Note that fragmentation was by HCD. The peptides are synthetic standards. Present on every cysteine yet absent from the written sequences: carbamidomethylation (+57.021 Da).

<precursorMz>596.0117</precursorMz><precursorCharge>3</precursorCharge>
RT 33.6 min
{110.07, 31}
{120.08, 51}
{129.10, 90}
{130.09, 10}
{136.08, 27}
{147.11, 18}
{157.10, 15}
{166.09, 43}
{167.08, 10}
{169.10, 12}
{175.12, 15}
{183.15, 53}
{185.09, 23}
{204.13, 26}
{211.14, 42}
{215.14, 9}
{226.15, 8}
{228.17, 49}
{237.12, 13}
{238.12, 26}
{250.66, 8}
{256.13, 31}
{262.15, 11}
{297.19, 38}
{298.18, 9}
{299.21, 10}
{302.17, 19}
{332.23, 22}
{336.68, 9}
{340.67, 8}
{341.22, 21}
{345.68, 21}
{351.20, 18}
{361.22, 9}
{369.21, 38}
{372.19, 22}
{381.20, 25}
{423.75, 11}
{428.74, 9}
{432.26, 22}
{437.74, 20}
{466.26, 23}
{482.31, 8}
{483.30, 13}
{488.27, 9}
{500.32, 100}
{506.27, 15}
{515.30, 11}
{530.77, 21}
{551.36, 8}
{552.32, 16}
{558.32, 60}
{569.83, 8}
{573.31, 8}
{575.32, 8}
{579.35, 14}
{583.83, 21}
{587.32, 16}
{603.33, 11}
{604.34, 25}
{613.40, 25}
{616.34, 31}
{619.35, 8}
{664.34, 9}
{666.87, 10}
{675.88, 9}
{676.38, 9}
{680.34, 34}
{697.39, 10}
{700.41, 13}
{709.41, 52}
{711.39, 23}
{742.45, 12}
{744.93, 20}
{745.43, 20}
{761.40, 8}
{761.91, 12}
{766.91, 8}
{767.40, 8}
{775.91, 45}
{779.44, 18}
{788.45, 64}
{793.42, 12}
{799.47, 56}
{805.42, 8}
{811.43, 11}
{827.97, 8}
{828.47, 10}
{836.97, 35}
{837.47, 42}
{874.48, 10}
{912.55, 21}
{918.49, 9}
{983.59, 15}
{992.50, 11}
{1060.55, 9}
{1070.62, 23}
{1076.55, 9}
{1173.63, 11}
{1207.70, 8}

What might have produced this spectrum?
LPSAPLHSALGELPAKGK 99%

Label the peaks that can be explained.
500.32 is y5; 129.10 is y1-H2O; 788.45 is y16++; 558.32 is y17+++; 799.47 is y8; 183.15 is a2; 709.41 is y14++; 211.14 is b2; 837.47 is y17++ 13C; 297.19 is int PAK; 369.21 is b4; 836.97 is y17++; 256.13 is int PSA; 110.07 is H immonium; 238.12 is int PSA-H2O; 204.13 is y2; 613.40 is y6; 604.34 is y12++; 466.26 is b5; 185.09 is int PS; 1070.62 is y11; 332.23 is y3; 341.22 is a4; 912.55 is y9; 744.93 is y15++; 745.43 is y15++ 13C; 437.74 is b9++; 147.11 is y1; 779.44 is y16-H2O++; 351.20 is b4-H2O; 587.32 is b12++; 983.59 is y10; 506.27 is int PLHSA; 157.10 is int PS-CO; 579.35 is b6; 700.41 is y14-H2O++; 483.30 is y5-NH3; 169.10 is int AP; 742.45 is y7; 1173.63 is b12; 603.33 is int PSAPLH; 130.09 is y1-NH3; 828.47 is y17-NH3++; 167.08 is int PS-H2O; 874.48 is b9; 428.74 is b9-H2O++; 298.18 is b3; 250.66 is y5++; 827.97 is y17-H2O++